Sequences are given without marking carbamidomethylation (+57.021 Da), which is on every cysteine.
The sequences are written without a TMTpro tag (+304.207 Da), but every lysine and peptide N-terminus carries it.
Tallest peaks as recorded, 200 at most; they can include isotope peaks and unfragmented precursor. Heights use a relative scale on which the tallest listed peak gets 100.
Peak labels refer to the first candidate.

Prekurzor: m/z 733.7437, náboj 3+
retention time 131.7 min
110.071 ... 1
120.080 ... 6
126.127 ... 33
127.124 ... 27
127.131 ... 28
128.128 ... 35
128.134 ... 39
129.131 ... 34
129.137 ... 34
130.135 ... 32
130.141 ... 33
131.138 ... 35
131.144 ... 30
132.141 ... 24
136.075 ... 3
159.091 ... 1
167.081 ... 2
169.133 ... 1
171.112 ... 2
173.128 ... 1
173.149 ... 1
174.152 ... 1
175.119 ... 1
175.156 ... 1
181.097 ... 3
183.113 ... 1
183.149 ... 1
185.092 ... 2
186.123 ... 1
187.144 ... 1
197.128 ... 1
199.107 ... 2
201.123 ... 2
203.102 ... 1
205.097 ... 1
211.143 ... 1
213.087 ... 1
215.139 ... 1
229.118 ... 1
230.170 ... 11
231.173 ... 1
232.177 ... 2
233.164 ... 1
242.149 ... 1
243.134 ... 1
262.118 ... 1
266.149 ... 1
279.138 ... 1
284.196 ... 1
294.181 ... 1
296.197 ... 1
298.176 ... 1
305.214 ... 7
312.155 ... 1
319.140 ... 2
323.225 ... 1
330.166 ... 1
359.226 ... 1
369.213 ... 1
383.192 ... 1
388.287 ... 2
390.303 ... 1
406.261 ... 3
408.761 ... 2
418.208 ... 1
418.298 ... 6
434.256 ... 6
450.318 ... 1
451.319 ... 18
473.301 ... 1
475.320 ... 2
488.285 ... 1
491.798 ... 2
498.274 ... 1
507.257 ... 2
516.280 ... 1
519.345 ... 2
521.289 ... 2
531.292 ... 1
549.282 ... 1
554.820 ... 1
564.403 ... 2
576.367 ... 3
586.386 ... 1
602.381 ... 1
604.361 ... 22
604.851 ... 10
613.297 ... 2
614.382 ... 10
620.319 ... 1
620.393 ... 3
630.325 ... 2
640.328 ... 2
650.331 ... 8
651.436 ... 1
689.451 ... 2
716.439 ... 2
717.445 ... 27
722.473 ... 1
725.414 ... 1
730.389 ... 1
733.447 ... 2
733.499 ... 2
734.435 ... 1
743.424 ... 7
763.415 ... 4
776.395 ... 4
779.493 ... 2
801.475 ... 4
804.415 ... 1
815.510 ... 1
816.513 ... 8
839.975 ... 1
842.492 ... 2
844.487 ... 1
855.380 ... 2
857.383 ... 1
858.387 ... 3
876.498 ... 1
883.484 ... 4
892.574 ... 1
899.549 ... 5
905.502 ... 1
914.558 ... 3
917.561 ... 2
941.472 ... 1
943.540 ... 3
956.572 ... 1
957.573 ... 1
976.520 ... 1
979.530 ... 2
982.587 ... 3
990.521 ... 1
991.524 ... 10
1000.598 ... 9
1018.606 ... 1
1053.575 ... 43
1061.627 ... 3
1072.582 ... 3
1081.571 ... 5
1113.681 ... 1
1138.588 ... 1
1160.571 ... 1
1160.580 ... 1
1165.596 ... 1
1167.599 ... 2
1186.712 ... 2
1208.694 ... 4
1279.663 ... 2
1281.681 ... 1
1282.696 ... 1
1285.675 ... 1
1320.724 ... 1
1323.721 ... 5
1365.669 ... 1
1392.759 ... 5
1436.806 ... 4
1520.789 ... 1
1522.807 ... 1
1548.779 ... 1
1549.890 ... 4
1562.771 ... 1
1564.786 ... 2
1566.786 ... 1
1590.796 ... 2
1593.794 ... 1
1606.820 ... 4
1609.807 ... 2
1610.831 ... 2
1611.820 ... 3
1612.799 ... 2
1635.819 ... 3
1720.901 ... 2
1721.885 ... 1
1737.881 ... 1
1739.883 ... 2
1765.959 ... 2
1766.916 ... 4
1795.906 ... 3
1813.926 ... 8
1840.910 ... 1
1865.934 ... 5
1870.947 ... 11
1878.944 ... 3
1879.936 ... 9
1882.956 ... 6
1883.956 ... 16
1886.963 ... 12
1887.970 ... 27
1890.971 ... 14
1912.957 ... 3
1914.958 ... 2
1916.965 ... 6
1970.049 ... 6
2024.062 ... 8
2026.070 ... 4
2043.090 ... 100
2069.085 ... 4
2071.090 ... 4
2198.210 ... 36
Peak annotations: none
Shortlist: unidentified

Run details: Origin (species): Mus musculus. Sample conditions: material: chondrocytes; extract: total protein (unenriched); fraction: 02. The sample was digested using trypsin. Data acquired on Orbitrap Fusion Lumos.